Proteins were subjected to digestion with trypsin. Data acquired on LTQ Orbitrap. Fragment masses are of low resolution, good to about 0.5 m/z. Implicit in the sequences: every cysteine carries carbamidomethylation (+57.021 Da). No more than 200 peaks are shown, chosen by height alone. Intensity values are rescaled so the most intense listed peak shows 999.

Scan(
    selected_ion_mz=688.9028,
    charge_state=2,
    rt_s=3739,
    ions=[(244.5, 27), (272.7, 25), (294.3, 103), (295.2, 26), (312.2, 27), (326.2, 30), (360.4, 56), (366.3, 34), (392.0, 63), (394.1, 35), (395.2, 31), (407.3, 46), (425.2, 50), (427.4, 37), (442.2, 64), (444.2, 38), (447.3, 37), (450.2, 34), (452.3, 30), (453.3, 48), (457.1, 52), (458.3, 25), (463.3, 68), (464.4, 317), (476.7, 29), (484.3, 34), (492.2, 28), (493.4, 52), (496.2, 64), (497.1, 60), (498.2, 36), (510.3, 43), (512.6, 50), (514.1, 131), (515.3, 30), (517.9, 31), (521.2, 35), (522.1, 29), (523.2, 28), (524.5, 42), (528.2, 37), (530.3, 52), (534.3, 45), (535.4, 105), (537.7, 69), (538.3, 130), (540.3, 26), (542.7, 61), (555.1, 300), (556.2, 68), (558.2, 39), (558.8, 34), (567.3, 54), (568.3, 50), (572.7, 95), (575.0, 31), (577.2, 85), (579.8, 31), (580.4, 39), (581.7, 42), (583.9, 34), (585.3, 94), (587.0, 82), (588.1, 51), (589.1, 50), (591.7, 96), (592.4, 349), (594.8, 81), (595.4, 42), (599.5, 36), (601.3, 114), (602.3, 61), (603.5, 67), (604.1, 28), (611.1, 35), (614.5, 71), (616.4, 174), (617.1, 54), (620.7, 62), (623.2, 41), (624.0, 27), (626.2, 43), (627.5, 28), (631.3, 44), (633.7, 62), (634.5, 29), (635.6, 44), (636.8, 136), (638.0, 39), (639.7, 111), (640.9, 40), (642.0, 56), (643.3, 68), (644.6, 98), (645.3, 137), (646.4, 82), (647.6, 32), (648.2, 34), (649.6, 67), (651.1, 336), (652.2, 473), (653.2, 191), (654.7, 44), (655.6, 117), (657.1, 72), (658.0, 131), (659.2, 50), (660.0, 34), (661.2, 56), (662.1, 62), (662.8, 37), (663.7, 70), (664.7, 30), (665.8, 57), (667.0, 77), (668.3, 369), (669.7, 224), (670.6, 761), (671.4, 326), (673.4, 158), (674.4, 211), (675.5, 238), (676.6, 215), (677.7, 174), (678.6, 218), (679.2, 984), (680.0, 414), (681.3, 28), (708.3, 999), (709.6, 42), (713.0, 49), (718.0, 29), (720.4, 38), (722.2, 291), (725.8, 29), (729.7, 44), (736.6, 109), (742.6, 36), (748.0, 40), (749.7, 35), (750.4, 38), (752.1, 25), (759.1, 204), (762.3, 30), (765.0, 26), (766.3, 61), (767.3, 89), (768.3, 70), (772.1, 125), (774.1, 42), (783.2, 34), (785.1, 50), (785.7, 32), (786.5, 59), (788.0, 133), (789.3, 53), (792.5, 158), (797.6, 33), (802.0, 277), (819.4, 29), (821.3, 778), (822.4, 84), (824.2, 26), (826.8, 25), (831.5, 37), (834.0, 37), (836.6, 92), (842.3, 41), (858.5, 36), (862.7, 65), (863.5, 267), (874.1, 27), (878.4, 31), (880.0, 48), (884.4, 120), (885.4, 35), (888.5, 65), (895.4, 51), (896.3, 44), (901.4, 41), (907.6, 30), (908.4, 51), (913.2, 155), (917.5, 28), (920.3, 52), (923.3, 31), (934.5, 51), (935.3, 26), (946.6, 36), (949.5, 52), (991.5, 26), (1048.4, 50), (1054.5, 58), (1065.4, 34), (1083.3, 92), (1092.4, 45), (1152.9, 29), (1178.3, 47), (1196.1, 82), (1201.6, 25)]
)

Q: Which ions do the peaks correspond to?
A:
294.3  y2
407.3  y3
464.4  y4
514.1  b5
535.4  y5
567.3  b6-18
585.3  b6
592.4  y6
679.2  y7
767.3  b8-18
792.5  y8
863.5  y9
991.5  y10

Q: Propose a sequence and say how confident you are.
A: AVNTQALSGAGILR(+6) (99%)